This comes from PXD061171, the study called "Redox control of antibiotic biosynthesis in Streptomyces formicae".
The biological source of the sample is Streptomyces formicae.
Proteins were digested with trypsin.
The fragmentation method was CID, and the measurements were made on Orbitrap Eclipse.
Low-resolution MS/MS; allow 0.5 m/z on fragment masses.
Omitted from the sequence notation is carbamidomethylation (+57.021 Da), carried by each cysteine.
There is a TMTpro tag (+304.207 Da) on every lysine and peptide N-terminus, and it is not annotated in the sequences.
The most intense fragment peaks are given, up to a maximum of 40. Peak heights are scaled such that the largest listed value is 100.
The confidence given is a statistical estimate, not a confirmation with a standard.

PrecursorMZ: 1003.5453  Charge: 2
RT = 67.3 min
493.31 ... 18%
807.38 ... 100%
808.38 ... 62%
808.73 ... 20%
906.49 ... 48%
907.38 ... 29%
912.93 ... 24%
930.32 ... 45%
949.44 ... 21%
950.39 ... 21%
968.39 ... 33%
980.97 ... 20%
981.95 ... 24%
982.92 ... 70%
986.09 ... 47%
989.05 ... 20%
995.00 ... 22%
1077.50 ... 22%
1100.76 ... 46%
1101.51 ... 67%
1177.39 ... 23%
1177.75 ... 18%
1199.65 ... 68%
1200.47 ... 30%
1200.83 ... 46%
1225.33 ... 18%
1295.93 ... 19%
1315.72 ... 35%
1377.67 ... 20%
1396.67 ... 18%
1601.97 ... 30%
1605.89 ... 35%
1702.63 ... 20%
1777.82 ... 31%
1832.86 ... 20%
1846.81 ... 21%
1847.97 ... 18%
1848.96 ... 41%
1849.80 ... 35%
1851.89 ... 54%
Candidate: TSAQDVGLTAQLDQVR
Match probability: 0.90
Other candidates: none in contention
Molecular formula: C78[13C]7H145N23[15N]2O30
Precursor error: -0.2 ppm
Intensity explained: 34%
Bond coverage: 5 of 15
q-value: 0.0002
Taxon: Streptomyces formicae
Precursor neutral mass: 2005.076 Da
Residues the ladder does not order: T1-S2, A3-D5, G7-L8, A10-R16
Fragment annotation:
493.31  b2
807.38  b5
808.38  b5 iso1
906.49  b6
907.38  b6 iso1
930.32  y8
1100.76  y10
1177.39  b9
1199.65  y11
1200.47  y11 iso1